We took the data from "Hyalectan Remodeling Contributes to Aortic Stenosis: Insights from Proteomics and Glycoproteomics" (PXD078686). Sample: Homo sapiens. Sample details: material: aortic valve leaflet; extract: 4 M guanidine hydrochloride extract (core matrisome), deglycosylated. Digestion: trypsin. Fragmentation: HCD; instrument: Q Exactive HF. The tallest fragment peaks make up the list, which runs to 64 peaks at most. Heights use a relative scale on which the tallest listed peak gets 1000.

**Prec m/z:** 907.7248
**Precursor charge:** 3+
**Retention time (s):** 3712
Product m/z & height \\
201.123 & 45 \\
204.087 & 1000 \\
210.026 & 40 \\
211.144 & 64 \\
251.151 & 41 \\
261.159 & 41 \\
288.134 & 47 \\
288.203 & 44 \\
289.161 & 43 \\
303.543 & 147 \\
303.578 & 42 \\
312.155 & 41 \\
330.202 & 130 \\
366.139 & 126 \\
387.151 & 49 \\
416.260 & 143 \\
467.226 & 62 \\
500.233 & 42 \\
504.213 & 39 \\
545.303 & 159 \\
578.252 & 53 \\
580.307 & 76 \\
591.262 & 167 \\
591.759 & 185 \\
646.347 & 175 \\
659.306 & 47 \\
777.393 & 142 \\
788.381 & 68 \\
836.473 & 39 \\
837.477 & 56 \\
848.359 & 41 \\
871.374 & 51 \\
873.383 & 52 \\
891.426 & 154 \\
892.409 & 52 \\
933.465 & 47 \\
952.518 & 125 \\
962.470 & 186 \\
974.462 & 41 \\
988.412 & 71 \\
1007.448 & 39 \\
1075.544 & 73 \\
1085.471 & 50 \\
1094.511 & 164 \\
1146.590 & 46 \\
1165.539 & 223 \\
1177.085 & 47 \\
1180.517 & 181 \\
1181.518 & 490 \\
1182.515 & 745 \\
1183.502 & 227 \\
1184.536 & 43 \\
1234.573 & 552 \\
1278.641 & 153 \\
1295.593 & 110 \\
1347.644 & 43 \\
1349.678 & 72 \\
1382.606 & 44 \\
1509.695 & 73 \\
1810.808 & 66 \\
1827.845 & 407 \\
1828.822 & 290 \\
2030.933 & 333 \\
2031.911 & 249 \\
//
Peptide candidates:
  GTFTDC[+57.0215]ALAN[+892.3172]MTEQIR as its M+1 isotope (strong, 90%)
Molecular formula: C109H178N24O52S2
Monoisotopic mass: 2719.1463 Da
Protein: Collagen alpha-2(VI) chain (COL6A2, P12110)
Position in protein: 131-146
Organism: Homo sapiens
Precursor neutral mass: 2720.153 Da (M+1 peak)
Residues whose order the peaks leave open: G1-C6, I15-R16
Peak labels:
204.087	ox HexNAc
288.134	b3-H2O
288.203	y2
366.139	ox HexHexNAc
416.260	y3
504.213	b5-H2O
545.303	y4
646.347	y5
777.393	y6
848.359	b8-H2O
891.426	y7
962.470	y8
1075.544	y9
1146.590	y10
1827.845	Y0
2030.933	Y1